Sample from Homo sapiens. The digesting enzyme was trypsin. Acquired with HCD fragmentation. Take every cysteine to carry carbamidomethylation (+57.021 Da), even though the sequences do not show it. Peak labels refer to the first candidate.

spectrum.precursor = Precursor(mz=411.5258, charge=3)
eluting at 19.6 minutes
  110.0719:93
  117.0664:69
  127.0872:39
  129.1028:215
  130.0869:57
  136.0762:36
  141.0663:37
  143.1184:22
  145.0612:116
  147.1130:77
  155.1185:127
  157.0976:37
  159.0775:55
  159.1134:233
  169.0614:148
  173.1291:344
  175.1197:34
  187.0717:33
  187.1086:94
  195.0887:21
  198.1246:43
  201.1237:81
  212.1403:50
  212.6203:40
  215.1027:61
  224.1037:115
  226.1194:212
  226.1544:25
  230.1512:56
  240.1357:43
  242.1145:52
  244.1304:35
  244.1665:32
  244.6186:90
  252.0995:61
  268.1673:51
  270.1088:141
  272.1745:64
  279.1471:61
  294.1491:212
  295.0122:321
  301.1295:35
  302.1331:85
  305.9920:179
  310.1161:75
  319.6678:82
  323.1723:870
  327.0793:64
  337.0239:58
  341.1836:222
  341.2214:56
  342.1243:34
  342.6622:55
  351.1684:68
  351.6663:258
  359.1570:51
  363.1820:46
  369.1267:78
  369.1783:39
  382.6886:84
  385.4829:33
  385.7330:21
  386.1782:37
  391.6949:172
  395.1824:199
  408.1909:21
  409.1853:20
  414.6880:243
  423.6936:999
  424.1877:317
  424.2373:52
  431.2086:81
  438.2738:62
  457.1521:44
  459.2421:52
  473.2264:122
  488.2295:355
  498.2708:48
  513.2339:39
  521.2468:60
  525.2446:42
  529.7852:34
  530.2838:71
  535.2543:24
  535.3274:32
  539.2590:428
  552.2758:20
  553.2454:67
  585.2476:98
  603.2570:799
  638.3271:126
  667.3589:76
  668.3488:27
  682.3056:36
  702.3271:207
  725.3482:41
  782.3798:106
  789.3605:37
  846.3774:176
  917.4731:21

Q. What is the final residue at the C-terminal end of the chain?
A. Lysine, i.e. K.

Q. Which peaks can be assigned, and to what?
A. 110.0719 imm(H), 117.0664 internal GS-CO, 129.1028 y(1)-H2O, 130.0869 y(1)-NH3, 145.0612 internal GS, 147.1130 y(1), 157.0976 internal VG, 159.0775 a(2), 159.1134 internal SV-CO, 169.0614 b(2)-H2O, 173.1291 internal TV-CO, 187.0717 b(2), 187.1086 internal SV, 195.0887 internal GH, 201.1237 internal TV, 212.6203 y(4)-CH4SO^2+, 215.1027 internal VD, 226.1194 internal VGS-H2O, 230.1512 y(2)-CH4SO, 244.1304 internal VGS, 244.6186 y(4)^2+, 270.1088 b(3)-H2O, 294.1491 y(2), 302.1331 y(5)^2+, 310.1161 internal DGH, 319.6678 y(6)-CH4SO^2+, 342.1243 internal GHM[Oxidation], 342.6622 y(6)-H2O^2+, 351.6663 y(6)^2+, 359.1570 internal GSVD, 363.1820 y(7)-CH4SO^2+, 369.1783 b(4)-H2O, 386.1782 y(7)-H2O^2+, 391.6949 y(8)-CH4SO^2+, 395.1824 y(7)^2+, 409.1853 internal VDGH, 414.6880 y(8)-H2O^2+, 423.6936 y(8)^2+, 431.2086 y(3), 457.1521 internal DGHM[Oxidation], 473.2264 y(9)^2+, 488.2295 y(4), 513.2339 b(6)-H2O, 539.2590 y(5)-CH4SO, 585.2476 y(5)-H2O, 603.2570 y(5), 638.3271 y(6)-CH4SO, 702.3271 y(6), 782.3798 y(8)-CH4SO, 789.3605 y(7), 846.3774 y(8)

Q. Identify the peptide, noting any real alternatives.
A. EGTVGSVDGHM[Oxidation]K
ID confidence: confident

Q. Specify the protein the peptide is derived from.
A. DNA-directed RNA polymerase III subunit RPC6 (POLR3F, Q9H1D9), residues 257 to 268.

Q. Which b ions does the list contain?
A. b2.

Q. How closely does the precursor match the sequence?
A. That is an error of +4.3 ppm, since the calculated m/z is 411.5240.

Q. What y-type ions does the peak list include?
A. y1, y2, y3, y4, y5, y6, y7, y8 and y9.